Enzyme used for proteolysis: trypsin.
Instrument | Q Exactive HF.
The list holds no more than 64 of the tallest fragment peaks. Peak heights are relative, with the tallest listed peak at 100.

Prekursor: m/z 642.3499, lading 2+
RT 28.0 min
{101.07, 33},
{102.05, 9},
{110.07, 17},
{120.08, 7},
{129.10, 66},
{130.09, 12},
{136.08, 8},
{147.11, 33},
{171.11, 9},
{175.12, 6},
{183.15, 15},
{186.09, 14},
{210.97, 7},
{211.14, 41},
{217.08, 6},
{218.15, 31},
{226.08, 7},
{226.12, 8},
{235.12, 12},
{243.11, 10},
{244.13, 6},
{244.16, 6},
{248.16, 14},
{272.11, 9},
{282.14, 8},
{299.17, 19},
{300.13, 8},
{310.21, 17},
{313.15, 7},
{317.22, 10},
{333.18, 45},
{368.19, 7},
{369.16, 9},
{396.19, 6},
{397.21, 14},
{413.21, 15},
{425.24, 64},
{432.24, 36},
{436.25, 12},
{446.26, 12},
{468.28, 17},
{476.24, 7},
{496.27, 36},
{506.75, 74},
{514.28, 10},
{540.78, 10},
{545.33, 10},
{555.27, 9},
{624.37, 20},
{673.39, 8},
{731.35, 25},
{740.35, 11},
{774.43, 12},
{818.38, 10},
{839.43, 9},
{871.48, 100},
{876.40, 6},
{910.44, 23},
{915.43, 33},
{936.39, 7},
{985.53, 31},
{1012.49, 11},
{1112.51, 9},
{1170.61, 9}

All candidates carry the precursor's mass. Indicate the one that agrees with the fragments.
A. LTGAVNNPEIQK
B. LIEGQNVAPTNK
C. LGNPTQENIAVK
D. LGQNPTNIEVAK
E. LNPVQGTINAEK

Selected: D, LGQNPTNIEVAK. The counts of b and y ions that match are 2 for A, 2 for B, 6 for C, 13 for D and 2 for E.

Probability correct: 99%
Ion assignments: y8+ at 871.48; y1-H2O+ at 129.10; imm(Q) at 101.07; y1+ at 147.11; y9+ at 985.53; y2+ at 218.15; b3+ at 299.17; b4+ at 413.21; y1-NH3+ at 130.09; y4+ at 446.26; y8++ at 436.25; y7+ at 774.43; y3+ at 317.22; b2+ at 171.11; int(PTNIE) at 555.27; y11+ at 1170.61; imm(E) at 102.05; b3-NH3+ at 282.14; y6+ at 673.39; int(GQN) at 300.13; int(NPT) at 313.15; b4-NH3+ at 396.19